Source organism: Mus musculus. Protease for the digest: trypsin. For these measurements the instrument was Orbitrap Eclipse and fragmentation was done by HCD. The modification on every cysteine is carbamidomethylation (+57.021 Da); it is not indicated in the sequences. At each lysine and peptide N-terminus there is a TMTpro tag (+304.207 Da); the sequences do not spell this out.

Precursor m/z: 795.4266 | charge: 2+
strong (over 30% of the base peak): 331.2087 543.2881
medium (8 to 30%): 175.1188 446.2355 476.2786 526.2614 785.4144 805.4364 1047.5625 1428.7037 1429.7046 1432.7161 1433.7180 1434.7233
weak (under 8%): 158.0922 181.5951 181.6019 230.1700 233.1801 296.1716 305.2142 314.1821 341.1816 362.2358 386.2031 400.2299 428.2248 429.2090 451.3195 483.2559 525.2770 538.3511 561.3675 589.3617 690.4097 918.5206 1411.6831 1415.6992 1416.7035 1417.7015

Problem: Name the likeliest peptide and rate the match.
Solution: GNLTDLEPN(deam)GVR, high

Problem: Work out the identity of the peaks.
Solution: 158.09 = y1-NH3, 175.12 = y1, 305.21 = cleaved tag, 314.18 = y3-NH3, 331.21 = y3, 362.24 = b1, 428.22 = y4-H2O, 429.21 = y4-NH3, 446.24 = y4, 476.28 = b2, 526.26 = y5-NH3, 543.29 = y5, 561.37 = a3, 589.36 = b3, 690.41 = b4, 785.41 = y7, 805.44 = b5, 918.52 = b6, 1047.56 = b7

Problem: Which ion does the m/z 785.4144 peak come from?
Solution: The annotation at m/z 785.4144 is y7, which stands for the last 7 residues (LEPNGVR), charge 1+.

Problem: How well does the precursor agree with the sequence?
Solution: Since the calculated m/z is 795.4263, the error works out to +0.3 ppm.